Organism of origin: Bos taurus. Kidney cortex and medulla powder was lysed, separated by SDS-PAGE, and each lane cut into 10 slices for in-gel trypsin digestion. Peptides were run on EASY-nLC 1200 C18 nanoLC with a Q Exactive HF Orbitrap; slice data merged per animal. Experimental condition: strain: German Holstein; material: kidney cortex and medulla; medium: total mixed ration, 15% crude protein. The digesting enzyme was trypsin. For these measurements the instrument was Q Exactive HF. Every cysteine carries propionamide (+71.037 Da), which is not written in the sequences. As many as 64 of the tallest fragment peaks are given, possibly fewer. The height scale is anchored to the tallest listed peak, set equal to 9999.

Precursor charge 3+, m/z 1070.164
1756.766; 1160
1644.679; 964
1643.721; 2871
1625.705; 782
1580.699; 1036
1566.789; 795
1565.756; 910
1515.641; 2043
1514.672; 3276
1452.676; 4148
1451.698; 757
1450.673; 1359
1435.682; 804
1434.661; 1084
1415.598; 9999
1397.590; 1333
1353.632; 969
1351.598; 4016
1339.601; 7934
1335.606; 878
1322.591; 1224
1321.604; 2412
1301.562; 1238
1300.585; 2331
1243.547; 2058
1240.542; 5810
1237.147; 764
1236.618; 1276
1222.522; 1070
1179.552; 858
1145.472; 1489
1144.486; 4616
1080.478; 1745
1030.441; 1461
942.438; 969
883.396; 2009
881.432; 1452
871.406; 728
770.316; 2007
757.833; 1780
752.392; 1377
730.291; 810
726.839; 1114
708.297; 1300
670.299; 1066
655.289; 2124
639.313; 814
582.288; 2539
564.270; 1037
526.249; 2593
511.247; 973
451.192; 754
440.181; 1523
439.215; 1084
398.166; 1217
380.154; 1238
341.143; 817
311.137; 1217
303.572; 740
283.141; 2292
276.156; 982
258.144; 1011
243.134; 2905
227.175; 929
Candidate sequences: {"GGPADLAGLEDEDVIIEVN[+0.9840]GVNM[+15.9949]LDESYEK": "95%"}
Modified residues: deamidation on N19 and oxidation on M23
Theoretical neutral mass: 3207.4653 Da
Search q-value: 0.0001
From protein: Na(+)/H(+) exchange regulatory cofactor NHE-RF3 (PDZK1, Q3T0X8)
Location: 408-437
Fragment ions:
y2	276.16
y3	439.22
y4	526.25
y5	655.29
y6	770.32
y7	883.40
y8	1030.44
y9	1144.49
y10	1243.55
y11	1300.59
y12	1415.60
y12++	708.30
y13	1514.67
y13++	757.83
y14	1643.72
y15	1756.77
b4	283.14
b5	398.17
b6	511.25
b7	582.29
b8	639.31
b9	752.39
b10	881.43
b13	1240.54
b14	1339.60
b15	1452.68
b16	1565.76
y2-H2O	258.14
y9-CH4SO	1080.48
y10-CH4SO	1179.55
y12-CH4SO	1351.60
y12-H2O	1397.59
y13-CH4SO	1450.67
y14-H2O	1625.71
b5-H2O	380.15
b7-H2O	564.27
b13-H2O	1222.52
b14-H2O	1321.60
b15-H2O	1434.66
II internal	227.18
LE internal	243.13
GPAD internal	341.14